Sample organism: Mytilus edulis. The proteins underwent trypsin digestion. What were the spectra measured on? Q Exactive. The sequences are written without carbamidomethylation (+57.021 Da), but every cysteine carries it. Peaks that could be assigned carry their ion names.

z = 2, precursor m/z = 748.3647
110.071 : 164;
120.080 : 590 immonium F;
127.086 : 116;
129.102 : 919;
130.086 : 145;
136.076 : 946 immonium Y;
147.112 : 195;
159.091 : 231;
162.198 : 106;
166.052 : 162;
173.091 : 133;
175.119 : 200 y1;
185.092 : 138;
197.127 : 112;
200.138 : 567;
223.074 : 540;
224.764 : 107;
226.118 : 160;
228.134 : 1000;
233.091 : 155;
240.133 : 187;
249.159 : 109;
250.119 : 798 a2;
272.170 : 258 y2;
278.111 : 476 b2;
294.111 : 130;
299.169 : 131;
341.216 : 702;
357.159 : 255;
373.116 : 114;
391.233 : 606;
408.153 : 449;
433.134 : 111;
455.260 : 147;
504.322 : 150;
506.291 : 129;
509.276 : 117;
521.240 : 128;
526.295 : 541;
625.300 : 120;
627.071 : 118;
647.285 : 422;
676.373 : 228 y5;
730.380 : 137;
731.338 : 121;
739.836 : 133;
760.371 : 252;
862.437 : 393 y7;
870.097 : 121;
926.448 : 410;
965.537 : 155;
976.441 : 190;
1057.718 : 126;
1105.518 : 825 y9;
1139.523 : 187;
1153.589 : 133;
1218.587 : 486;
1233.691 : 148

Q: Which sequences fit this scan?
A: NYINEADFEKPR
Est. probability: 99%

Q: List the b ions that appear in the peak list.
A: b2.

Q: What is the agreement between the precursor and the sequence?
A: Against the calculated m/z of 748.3624, the error is +3.0 ppm.

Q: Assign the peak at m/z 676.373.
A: m/z 676.373 corresponds to y5, i.e. the last 5 residues (FEKPR), charge 1+.

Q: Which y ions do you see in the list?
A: y1, y2, y5, y7 and y9.